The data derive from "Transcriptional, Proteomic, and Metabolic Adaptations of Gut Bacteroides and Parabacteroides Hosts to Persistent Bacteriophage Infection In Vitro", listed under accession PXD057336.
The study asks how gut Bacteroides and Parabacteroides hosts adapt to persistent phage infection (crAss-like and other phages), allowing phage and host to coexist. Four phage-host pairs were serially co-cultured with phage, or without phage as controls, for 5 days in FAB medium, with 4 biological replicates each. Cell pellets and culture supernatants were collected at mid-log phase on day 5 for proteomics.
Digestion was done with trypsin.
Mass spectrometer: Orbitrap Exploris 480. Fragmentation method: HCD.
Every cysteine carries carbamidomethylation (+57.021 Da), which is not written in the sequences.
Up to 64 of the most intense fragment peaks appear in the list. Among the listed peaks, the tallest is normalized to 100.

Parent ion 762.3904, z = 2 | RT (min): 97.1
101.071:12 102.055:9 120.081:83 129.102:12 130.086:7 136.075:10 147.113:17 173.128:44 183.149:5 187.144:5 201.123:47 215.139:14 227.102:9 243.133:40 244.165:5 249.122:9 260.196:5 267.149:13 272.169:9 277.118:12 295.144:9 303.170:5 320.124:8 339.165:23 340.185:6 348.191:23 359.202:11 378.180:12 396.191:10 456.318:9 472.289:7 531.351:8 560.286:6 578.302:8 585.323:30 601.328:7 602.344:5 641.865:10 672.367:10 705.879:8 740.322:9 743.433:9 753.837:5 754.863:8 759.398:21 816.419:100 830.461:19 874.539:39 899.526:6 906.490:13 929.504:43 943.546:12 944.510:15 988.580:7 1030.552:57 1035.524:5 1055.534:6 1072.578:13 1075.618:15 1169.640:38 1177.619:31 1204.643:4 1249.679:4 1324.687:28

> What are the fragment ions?
- y1 +K, 147.113
- y2 +L, 260.196
- y5 +TAV, 531.351
- y8 +PFV, 874.539
- y9 +N, 988.580
- y10 +S, 1075.618
- y11 +E, 1204.643
- b3 +GDF, 320.124
- y1-18, 129.102
- y1-17, 130.086
- imm. E, 102.055
- imm. F, 120.081

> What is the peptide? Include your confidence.
GDFESNPFVTAVLK, 99%
Likely also present: TVFFTIGSAELSPR/2 at m/z 762.90, with b2 201.123, y2 272.169, b3 348.191, y3 359.202, y4 472.289, y5 601.328, y6 672.367, y7 759.398, y8 816.419, y9 929.504, y10 1030.552, y11 1177.619, y12 1324.687